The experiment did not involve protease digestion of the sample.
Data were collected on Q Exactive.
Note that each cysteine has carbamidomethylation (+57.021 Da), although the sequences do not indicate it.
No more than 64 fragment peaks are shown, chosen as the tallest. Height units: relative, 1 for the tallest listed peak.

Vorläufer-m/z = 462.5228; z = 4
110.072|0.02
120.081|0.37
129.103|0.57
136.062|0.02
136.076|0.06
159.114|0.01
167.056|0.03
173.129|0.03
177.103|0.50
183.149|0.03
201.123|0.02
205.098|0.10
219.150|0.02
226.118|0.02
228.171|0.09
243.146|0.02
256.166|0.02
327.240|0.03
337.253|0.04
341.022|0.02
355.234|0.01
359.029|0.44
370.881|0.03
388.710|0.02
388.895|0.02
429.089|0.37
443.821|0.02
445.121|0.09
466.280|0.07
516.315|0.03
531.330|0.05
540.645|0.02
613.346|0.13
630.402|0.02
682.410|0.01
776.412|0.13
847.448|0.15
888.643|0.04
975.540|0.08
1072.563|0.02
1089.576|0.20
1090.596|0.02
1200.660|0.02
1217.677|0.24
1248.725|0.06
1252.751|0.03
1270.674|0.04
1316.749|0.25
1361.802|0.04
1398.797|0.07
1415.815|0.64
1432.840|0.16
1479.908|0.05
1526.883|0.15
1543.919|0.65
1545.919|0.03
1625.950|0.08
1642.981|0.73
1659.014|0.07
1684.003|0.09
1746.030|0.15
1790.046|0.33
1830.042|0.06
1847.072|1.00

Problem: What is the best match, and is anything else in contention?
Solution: GFVKVVKNKAYFKRY
Conf.: 99%

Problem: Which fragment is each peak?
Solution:
120.081 → imm(F)
136.076 → imm(Y)
177.103 → a2
205.098 → b2
228.171 → internal VK
243.146 → internal KN
327.240 → internal VKV
388.710 → y5 2+
466.280 → y3
531.330 → b5
613.346 → y4
630.402 → b6
776.412 → y5
847.448 → y6
975.540 → y7
1072.563 → y8-NH3
1089.576 → y8
1200.660 → y9-NH3
1217.677 → y9
1316.749 → y10
1398.797 → y11-NH3
1415.815 → y11
1526.883 → y12-NH3
1543.919 → y12
1625.950 → y13-NH3
1642.981 → y13
1790.046 → y14
1847.072 → p
Likely interfering peptide: VSLLALYKGKKERPRS, 4+, precursor 462.03. Ions: y10 1248.725, y11 1361.802, y12 1432.840, y13 1545.919, y14 1659.014, y15 1746.030